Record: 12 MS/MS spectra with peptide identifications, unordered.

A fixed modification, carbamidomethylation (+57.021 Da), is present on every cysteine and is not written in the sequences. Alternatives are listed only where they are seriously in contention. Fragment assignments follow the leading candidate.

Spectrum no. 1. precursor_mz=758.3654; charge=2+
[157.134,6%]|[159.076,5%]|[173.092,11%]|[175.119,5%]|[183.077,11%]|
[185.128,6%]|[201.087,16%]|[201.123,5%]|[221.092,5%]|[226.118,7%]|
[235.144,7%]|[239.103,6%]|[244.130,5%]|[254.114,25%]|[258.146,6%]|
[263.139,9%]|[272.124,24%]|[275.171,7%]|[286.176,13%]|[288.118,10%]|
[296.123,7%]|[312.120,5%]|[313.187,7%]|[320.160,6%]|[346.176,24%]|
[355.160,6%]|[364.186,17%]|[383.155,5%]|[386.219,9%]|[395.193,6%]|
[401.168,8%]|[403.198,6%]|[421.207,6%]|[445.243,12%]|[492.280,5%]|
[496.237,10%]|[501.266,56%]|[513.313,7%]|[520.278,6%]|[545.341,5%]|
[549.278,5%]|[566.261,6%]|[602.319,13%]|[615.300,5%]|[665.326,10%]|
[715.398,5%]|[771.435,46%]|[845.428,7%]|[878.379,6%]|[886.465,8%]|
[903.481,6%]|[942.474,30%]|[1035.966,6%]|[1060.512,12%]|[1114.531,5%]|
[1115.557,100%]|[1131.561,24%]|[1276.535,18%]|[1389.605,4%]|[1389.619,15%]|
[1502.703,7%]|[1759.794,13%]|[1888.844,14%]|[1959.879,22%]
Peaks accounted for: y(2) = 275.171; y(4) = 501.266; y(5) = 602.319; y(6) = 715.398; y(8) = 903.481; y(10) = 1115.557; b(2) = 201.087; b(3) = 272.124; b(4) = 401.168; y(2)-NH3 = 258.146; y(10)-H2O 2+ = 549.278; b(2)-H2O = 183.077; b(3)-H2O = 254.114; b(4)-H2O = 383.155; a(2) = 173.092; a(3) = 244.130; internal-SAE = 288.118; internal-PEQ = 355.160; internal-PDSTLT = 615.300
Proposed sequence: (ac)-ASAEPDSTLTPEQK - confident
Theoretical neutral mass: 1514.7100 Da
Bonds covered: 8 of 13
Species: Nematostella vectensis

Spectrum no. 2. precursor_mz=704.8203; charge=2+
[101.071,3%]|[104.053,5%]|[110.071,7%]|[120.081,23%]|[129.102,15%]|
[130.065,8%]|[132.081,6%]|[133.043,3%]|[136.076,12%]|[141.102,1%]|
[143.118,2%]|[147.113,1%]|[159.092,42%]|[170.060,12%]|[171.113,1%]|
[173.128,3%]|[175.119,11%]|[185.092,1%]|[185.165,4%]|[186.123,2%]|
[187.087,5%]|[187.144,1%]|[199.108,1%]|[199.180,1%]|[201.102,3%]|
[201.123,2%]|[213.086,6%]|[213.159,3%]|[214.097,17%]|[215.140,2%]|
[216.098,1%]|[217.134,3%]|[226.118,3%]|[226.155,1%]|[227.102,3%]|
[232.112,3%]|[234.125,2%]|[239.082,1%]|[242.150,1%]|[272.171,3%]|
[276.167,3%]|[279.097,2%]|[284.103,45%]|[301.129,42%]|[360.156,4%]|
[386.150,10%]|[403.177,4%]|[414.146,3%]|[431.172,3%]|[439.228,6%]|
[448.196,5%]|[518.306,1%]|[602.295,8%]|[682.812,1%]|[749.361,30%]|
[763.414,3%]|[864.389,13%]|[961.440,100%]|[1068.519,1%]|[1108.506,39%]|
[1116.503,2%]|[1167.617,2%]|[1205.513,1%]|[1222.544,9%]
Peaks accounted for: y(1) = 175.119; y(2) = 276.167; y(3) = 439.228; y(4) = 602.295; y(5) = 749.361; y(6) = 864.389; y(7) = 961.440; y(8) = 1108.506; y(9) = 1222.544; b(2) = 301.129; b(3) = 448.196; y(9)-NH3 = 1205.513; b(2)-NH3 = 284.103; b(3)-NH3 = 431.172; internal-PD-CO = 185.092; internal-PD = 213.086; internal-FPD = 360.156; imm F = 120.081; imm Y = 136.076; imm W = 159.092
Proposed sequence: WNFPDFYYTR - confident
Theoretical neutral mass: 1407.6248 Da
Bonds covered: 9 of 9
Species: Nematostella vectensis

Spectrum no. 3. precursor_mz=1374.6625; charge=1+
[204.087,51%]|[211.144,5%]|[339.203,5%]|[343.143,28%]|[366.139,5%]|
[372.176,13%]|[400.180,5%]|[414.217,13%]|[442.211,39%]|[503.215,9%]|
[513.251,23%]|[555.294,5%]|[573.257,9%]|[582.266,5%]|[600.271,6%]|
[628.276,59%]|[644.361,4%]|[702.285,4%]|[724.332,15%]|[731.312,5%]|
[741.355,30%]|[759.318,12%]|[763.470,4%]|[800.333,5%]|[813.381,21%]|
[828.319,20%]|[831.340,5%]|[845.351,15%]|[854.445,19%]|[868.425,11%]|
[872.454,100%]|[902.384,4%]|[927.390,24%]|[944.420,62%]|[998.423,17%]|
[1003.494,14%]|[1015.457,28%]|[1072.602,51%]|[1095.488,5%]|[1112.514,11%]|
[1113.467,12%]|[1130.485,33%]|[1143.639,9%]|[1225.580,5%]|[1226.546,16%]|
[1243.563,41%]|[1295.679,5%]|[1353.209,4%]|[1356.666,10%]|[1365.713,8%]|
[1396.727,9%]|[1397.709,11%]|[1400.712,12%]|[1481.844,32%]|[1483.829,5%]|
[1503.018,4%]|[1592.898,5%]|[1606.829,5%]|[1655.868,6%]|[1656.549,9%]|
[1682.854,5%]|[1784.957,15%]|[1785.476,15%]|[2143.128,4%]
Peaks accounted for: y(6) = 644.361; y(8) = 872.454; y(9) = 1003.494; b(3) = 372.176; b(4) = 503.215; b(5) = 600.271; b(6) = 731.312; b(7) = 845.351; b(8) = 944.420; b(9) = 1015.457; b(10) = 1130.485; b(11) = 1243.563; y(8)-H2O = 854.445; b(7)-NH3 = 828.319; b(8)-NH3 = 927.390; b(9)-NH3 = 998.423; b(10)-NH3 = 1113.467; b(11)-NH3 = 1226.546; internal-PMN = 343.143; internal-NVAD = 400.180; internal-PMNV = 442.211; internal-PMNVA = 513.251; internal-PMNVAD = 628.276
Proposed sequence: IEEMPMNVADLI - confident
Theoretical neutral mass: 1373.6571 Da
Bonds covered: 9 of 11
Species: Nematostella vectensis

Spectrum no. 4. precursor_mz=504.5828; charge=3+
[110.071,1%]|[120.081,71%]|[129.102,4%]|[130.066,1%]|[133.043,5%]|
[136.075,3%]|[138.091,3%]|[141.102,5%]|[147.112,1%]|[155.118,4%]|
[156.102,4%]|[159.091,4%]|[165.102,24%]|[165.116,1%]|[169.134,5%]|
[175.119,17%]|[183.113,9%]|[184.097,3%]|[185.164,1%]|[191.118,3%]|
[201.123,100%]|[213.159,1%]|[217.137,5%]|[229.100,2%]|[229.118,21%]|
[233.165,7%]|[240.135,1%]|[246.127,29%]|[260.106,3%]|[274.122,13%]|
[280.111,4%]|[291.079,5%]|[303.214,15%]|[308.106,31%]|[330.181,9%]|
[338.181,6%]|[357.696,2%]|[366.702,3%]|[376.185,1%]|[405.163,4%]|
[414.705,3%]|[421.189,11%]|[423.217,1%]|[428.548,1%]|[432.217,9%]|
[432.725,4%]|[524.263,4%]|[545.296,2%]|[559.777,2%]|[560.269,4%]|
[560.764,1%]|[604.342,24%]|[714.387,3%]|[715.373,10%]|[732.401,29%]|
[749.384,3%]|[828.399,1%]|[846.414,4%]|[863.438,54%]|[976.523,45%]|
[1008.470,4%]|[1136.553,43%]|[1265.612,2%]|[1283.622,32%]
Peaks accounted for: y(1) = 175.119; y(2) = 303.214; y(5) = 604.342; y(6) = 732.401; y(6) 2+ = 366.702; y(7) = 863.438; y(8) = 976.523; y(9) = 1136.553; y(10) = 1283.622; y(10) 3+ = 428.548; b(2) = 229.118; b(3) = 376.185; y(6)-H2O = 714.387; y(6)-NH3 = 715.373; y(6)-H2O 2+ = 357.696; y(7)-NH3 = 846.414; y(7)-H2O 2+ = 423.217; y(9)-H2O 2+ = 559.777; y(9)-NH3 2+ = 560.269; y(10)-H2O = 1265.612; a(2) = 201.123; internal-CI-CO = 246.127; internal-MQ = 260.106; internal-CI = 274.122; internal-FC-CO = 280.111; internal-FC = 308.106; internal-CIM = 405.163; internal-LFC = 421.189; imm F = 120.081; imm C(cam) = 133.043
Proposed sequence: DLFCIMQTAEKR - confident
Theoretical neutral mass: 1510.7272 Da
Bonds covered: 8 of 11
Species: Nematostella vectensis

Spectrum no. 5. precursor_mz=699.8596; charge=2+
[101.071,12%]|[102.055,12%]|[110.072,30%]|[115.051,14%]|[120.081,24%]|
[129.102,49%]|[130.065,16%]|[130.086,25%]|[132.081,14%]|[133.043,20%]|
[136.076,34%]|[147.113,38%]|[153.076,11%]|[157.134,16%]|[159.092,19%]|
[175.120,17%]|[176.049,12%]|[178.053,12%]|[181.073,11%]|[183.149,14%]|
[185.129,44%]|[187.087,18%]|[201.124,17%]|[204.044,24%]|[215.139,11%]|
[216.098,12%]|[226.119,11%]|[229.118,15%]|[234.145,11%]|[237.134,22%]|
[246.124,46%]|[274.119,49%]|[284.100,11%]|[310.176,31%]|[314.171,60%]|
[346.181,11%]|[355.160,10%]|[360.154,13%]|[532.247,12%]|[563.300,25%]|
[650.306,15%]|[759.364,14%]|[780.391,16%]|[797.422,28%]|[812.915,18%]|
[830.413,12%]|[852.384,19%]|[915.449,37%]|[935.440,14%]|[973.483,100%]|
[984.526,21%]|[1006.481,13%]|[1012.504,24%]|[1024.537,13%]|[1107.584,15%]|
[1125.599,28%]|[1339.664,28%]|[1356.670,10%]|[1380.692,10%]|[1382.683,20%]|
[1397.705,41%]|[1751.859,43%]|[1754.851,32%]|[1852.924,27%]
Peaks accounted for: y(1) = 147.113; y(2) = 310.176; y(6) = 797.422; y(9) = 1125.599; y(9) 2+ = 563.300; b(2) = 274.119; y(1)-H2O = 129.102; y(1)-NH3 = 130.086; y(6)-NH3 = 780.391; y(9)-H2O = 1107.584; a(2) = 246.124; imm Y = 136.076; imm W = 159.092
Proposed sequence: SWTNIKDIMYK - confident
Theoretical neutral mass: 1397.7013 Da
Bonds covered: 4 of 10
Species: Nematostella vectensis

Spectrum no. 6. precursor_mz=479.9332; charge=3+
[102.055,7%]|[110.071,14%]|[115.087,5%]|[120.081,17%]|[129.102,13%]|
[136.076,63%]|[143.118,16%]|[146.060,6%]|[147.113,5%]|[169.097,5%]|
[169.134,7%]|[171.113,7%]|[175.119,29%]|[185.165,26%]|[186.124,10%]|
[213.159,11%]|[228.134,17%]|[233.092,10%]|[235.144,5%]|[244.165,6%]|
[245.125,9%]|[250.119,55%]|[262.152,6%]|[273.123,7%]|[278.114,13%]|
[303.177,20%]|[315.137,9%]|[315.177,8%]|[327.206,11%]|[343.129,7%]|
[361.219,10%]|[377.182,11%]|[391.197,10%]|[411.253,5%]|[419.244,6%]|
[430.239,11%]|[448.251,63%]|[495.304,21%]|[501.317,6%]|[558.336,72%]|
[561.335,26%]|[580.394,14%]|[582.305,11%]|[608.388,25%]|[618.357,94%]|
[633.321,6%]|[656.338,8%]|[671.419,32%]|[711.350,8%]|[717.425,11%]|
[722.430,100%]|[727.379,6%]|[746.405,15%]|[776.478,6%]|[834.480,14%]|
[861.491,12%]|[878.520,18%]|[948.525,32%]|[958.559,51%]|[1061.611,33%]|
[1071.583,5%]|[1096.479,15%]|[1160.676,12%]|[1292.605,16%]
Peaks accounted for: y(1) = 147.113; y(2) = 244.165; y(4) = 501.317; y(5) = 558.336; y(6) = 671.419; y(7) = 834.480; y(8) = 948.525; y(9) = 1061.611; y(10) = 1160.676; b(2) = 278.114; b(3) = 377.182; y(1)-H2O = 129.102; y(6)-H2O 2+ = 327.206; a(2) = 250.119; internal-GTR = 315.177; internal-LNY = 391.197; imm Y = 136.076
Proposed sequence: NYVLNYLGTRPK - confident
Theoretical neutral mass: 1436.7776 Da
Bonds covered: 9 of 11
Species: Nematostella vectensis

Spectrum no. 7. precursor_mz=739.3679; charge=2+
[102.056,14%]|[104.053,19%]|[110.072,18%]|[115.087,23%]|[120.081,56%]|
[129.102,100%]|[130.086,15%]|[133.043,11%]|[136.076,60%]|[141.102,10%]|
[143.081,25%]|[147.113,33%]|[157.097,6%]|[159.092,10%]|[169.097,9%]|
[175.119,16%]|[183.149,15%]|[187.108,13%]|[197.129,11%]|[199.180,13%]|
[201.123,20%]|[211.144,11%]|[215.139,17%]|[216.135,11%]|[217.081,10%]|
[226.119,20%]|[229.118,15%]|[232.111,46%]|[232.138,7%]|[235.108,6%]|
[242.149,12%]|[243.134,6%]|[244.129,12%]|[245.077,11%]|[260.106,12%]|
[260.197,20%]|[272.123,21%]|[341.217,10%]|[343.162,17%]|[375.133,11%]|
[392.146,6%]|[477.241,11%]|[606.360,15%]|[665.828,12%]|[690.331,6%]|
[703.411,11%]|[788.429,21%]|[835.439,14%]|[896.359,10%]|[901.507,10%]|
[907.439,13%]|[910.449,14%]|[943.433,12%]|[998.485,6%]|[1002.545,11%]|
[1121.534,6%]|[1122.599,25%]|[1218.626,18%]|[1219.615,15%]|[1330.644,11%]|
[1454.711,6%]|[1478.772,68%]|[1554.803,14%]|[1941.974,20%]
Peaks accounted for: y(1) = 175.119; y(2) = 232.138; y(7) = 788.429; y(8) = 901.507; y(9) = 1002.545; y(11) = 1218.626; b(2) = 260.106; b(3) = 375.133; a(1) = 133.043; a(2) = 232.111; imm E = 102.056
Proposed sequence: CVDTTISNILEGR - probable
Theoretical neutral mass: 1476.7242 Da
Bonds covered: 7 of 12
Species: Nematostella vectensis

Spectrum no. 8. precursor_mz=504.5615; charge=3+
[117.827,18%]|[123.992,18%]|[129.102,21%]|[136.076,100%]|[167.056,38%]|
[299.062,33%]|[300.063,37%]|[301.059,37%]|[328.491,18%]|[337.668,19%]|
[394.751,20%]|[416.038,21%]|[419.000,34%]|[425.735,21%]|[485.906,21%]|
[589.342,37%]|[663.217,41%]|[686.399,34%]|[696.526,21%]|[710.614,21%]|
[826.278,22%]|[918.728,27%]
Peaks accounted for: y(5) = 589.342; y(6) = 686.399; b(5) = 663.217; b(6) = 826.278; imm Y = 136.076
Proposed sequence: HYCSDYPSQAKR - probable
Theoretical neutral mass: 1510.6623 Da
Bonds covered: 3 of 11
Species: Nematostella vectensis

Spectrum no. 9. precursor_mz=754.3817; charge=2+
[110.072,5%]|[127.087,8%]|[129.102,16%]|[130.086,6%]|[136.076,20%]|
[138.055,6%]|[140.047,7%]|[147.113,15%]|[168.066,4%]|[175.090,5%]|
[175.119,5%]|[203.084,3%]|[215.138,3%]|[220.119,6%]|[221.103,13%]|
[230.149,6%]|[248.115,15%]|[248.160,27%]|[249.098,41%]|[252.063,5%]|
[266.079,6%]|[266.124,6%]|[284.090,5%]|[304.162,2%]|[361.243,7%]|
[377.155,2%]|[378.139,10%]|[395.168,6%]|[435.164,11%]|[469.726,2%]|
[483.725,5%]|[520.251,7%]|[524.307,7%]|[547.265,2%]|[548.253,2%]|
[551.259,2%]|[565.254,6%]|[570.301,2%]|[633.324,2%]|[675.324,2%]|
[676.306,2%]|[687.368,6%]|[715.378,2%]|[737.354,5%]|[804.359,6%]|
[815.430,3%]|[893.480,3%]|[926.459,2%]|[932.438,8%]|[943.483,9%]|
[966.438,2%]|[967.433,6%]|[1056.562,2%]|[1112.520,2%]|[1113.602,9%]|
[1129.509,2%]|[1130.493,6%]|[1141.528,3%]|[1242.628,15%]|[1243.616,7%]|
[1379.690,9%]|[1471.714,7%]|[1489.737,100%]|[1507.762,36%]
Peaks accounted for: y(1) = 147.113; y(2) = 248.160; y(3) = 361.243; y(4) = 524.307; y(5) = 687.368; y(6) = 815.430; y(7) = 943.483; y(8) = 1056.562; y(9) = 1113.602; y(10) = 1242.628; y(11) = 1379.690; b(2) = 266.124; b(3) = 395.168; y(1)-H2O = 129.102; y(1)-NH3 = 130.086; y(2)-H2O = 230.149; y(7)-NH3 = 926.459; b(2)-H2O = 248.115; b(2)-NH3 = 249.098; b(3)-H2O = 377.155; b(3)-NH3 = 378.139; b(4)-NH3 = 435.164; b(5)-H2O = 547.265; b(5)-NH3 = 548.253; b(6)-H2O = 675.324; b(6)-NH3 = 676.306; b(7)-NH3 = 804.359; b(8)-H2O = 966.438; b(8)-NH3 = 967.433; b(8)-H2O 2+ = 483.725; b(9)-H2O = 1129.509; b(9)-NH3 = 1130.493; b(9)-H2O 2+ = 565.254; internal-IT = 215.138; imm H = 110.072; imm Y = 136.076
Proposed sequence: QHEGIQQYYITK - confident
Theoretical neutral mass: 1506.7467 Da
Bonds covered: 11 of 11
Species: Nematostella vectensis

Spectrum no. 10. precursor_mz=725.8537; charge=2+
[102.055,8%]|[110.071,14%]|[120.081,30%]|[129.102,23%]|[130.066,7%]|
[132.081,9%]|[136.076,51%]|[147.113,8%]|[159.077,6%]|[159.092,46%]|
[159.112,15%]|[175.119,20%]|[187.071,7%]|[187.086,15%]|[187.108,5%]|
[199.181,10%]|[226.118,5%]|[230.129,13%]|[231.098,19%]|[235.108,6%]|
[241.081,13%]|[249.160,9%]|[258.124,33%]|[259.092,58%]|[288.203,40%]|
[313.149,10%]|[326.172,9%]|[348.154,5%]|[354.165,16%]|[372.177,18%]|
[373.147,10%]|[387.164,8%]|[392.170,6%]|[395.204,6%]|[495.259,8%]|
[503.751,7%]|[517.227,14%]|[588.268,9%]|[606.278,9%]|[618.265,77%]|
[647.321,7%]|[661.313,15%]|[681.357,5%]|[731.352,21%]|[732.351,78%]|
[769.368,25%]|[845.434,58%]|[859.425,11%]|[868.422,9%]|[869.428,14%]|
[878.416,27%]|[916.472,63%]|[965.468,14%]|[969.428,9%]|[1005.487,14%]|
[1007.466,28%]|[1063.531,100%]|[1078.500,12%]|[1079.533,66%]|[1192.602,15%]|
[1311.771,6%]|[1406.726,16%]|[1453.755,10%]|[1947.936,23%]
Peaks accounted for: y(1) = 175.119; y(2) = 288.203; y(5) = 661.313; y(6) = 732.351; y(7) = 845.434; y(8) = 916.472; y(9) = 1079.533; b(2) = 259.092; b(3) = 372.177; b(5) = 606.278; b(2)-H2O = 241.081; b(3)-H2O = 354.165; b(4)-H2O = 517.227; b(5)-H2O = 588.268; a(1) = 102.055; a(2) = 231.098; internal-YA = 235.108; imm Y = 136.076
Proposed sequence: EEIYAIAEEDLR - confident
Theoretical neutral mass: 1449.6987 Da
Bonds covered: 8 of 11
Species: Nematostella vectensis

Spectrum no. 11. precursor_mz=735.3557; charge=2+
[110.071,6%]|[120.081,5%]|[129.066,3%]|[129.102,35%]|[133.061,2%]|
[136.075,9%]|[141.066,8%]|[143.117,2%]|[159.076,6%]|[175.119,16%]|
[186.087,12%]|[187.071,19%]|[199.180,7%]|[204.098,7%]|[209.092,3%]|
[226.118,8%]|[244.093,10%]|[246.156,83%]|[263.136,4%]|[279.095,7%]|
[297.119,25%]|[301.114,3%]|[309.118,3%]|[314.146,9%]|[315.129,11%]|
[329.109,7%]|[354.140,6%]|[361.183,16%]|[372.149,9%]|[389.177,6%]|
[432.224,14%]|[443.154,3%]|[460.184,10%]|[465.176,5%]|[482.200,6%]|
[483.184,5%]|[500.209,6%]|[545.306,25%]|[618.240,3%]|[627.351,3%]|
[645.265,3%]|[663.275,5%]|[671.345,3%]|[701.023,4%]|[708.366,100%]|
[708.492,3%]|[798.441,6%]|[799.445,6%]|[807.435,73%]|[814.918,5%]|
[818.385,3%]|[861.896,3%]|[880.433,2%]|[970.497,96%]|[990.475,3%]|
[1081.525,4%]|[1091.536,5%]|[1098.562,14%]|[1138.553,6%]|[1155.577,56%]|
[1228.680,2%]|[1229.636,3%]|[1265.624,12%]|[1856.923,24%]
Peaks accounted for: y(1) = 175.119; y(2) = 246.156; y(3) = 361.183; y(4) = 432.224; y(5) = 545.306; y(6) = 708.366; y(7) = 807.435; y(8) = 970.497; y(9) = 1098.562; y(10) = 1155.577; b(2) = 187.071; b(3) = 315.129; b(4) = 372.149; b(5) = 500.209; b(6) = 663.275; y(9)-NH3 = 1081.525; y(10)-NH3 = 1138.553; y(11)-H2O = 1265.624; b(3)-H2O = 297.119; b(4)-H2O = 354.140; b(5)-H2O = 482.200; b(5)-NH3 = 483.184; b(6)-H2O = 645.265; a(2) = 159.076; internal-QG = 186.087; internal-DQ = 244.093; internal-DQG = 301.114; internal-QGQ = 314.146; imm Y = 136.075
Proposed sequence: ADQGQYVYLADAR - confident
Theoretical neutral mass: 1468.6947 Da
Bonds covered: 11 of 12

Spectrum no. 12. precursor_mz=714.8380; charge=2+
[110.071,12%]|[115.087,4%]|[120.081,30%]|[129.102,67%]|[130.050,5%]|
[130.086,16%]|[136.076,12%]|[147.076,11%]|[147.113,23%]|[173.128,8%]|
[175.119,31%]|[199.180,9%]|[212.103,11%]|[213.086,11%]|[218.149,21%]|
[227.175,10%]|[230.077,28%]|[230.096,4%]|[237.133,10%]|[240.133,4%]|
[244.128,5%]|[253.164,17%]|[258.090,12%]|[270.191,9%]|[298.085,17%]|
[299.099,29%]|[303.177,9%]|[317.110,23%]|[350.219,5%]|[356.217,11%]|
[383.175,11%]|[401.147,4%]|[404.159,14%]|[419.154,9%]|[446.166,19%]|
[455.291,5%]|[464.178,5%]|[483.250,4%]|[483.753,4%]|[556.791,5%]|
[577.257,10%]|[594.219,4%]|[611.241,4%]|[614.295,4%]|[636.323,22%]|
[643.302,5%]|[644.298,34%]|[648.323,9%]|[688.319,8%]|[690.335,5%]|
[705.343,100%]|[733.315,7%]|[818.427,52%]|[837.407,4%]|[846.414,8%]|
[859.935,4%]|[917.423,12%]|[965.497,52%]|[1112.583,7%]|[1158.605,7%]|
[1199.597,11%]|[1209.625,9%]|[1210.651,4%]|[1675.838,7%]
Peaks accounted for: y(1) = 147.113; y(5) = 648.323; y(6) = 705.343; y(7) = 818.427; y(8) = 965.497; y(8) 2+ = 483.250; y(9) = 1112.583; y(9) 2+ = 556.791; y(10) = 1199.597; b(2) = 230.077; b(3) = 317.110; b(4) = 464.178; b(5) = 611.241; y(1)-H2O = 129.102; y(1)-NH3 = 130.086; y(6)-NH3 = 688.319; b(3)-H2O = 299.099; b(4)-H2O = 446.166; b(5)-NH3 = 594.219; imm F = 120.081; y(8) 2+ isotope = 483.753
Proposed sequence: DNSFFIGANCRK - confident
Theoretical neutral mass: 1427.6616 Da
Bonds covered: 7 of 11
Species: Nematostella vectensis

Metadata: The sample originates from Nematostella vectensis. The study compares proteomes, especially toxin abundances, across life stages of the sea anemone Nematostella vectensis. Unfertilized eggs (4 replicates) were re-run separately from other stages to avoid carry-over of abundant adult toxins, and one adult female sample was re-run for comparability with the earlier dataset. Peptides were produced with trypsin as the protease. The peptides were measured on Q Exactive. Where isotope peaks gave a fragment's charge, it was converted to its singly charged m/z.